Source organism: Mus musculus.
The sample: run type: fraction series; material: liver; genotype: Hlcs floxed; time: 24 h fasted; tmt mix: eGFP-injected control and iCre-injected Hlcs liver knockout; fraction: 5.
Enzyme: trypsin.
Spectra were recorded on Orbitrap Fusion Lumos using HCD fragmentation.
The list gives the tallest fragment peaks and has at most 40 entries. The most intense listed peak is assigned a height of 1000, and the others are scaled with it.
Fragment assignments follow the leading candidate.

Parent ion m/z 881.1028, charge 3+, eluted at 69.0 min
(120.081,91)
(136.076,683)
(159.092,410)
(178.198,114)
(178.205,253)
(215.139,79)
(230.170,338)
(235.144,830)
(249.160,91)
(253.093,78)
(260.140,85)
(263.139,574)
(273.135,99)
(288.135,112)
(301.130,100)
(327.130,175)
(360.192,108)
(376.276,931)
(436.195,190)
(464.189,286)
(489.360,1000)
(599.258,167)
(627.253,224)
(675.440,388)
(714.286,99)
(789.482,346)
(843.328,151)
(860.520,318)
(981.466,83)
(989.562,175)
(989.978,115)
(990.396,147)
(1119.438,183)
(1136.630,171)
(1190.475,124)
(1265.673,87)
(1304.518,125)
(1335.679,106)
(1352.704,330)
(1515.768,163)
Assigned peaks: 376.276 is y1 +K[TMT6plex]; 489.360 is y2 +L; 675.440 is y3 +W; 789.482 is y4 +N; 860.520 is y5 +A; 989.562 is y6 +E; 1136.630 is y7 +F; 1265.673 is y8 +E; 1352.704 is y9 +S; 1515.768 is y10 +Y; 989.978 is y14^2; 263.139 is b2 +VY; 1335.679 is y9-17; 981.466 is y14-17^2; 235.144 is a2; 215.139 is internal IT; 253.093 is internal DH; 260.140 is internal TW-28; 273.135 is internal HY-28; 288.135 is internal TW; 301.130 is internal HY; 327.130 is internal PND; 464.189 is internal PNDH; 627.253 is internal PNDHY; 714.286 is internal PNDHYS; 120.081 is immonium F; 136.076 is immonium Y; 159.092 is immonium W; 230.170 is cleaved tag
Shortlist:
1. VYITWPNDHYSEFEANWLK[TMT6plex] - very high
Mods: a TMT 6/10/11-plex tag on K19; Molecular formula: C123[13C]4H174N27[15N]O34; Monoisotopic mass: 2640.2852 Da; Error: +0.5 ppm; Bond coverage: 12 of 18; Organism: Mus musculus; Measured neutral mass: 2640.287 Da; Residues whose order the peaks leave open: V1-Y2, I3-W5, P6-H9